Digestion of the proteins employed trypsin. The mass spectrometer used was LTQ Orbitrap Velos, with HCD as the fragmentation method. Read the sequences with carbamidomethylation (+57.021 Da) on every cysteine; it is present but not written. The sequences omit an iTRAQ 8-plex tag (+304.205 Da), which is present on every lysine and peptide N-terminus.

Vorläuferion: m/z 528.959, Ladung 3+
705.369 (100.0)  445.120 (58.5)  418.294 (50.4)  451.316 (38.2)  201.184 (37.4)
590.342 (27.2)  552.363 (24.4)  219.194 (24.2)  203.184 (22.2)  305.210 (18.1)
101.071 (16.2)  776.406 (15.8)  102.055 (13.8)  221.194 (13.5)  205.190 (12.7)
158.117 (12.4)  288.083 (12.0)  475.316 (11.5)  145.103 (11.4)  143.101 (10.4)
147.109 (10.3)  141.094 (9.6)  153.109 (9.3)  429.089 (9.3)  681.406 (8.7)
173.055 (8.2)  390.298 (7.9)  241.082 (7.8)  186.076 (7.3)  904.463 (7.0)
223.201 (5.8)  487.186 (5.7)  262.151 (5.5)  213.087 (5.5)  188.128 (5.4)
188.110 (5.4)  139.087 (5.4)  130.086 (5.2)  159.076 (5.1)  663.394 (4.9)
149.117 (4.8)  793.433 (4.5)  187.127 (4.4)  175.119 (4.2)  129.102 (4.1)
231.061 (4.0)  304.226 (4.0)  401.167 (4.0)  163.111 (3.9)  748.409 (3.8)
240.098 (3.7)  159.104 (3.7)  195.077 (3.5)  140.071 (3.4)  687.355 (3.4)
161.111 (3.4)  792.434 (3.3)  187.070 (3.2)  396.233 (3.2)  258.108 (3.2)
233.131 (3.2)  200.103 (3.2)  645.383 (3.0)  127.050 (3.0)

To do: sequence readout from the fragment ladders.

The uncharged mass of the precursor at m/z 528.959 (3+) is 1583.855 Da.

y series read C-terminus first; origin at water plus a proton (19.018):
y1 451.316: +432.298 = K(+304.21)
y2 552.363: +101.047 = T
y3 681.406: +129.043 = E
MH+ - last y ion: 903.46 = an unread stretch

Stepping through the b ions from the N-terminus, beginning from a proton (1.007):
b1 418.294: +417.287 = L/I with the terminal +304.21
b2 475.316: +57.022 = G
b3 590.342: +115.026 = D
b4 705.369: +115.027 = D
b5 776.406: +71.037 = A
b6 904.463: +128.057 = Q
How far from the last b ion to MH+ minus water? 662.39 = an unread stretch

matched_peptide = LGDDAQETK; calculated_mass = 1583.862 Da. Telling L from I takes more than these masses.

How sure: confident
Fragment matches: imm(Q) = 101.07; imm(E) = 102.06; int(DA-CO) = 159.08; int(GD) = 173.06; int(DA) = 187.07; int(AQ) = 200.10; int(DD) = 231.06; int(QE-H2O) = 240.10; int(QE) = 258.11; int(GDD) = 288.08; tag ion = 305.21; a1 = 390.30; y4-H2O 2+ = 396.23; b1 = 418.29; y1 = 451.32; b2 = 475.32; y2 = 552.36; b3 = 590.34; y3-H2O = 663.39; y3 = 681.41; b4-H2O = 687.36; b4 = 705.37; a5 = 748.41; b5 = 776.41; y4-NH3 = 792.43; b6 = 904.46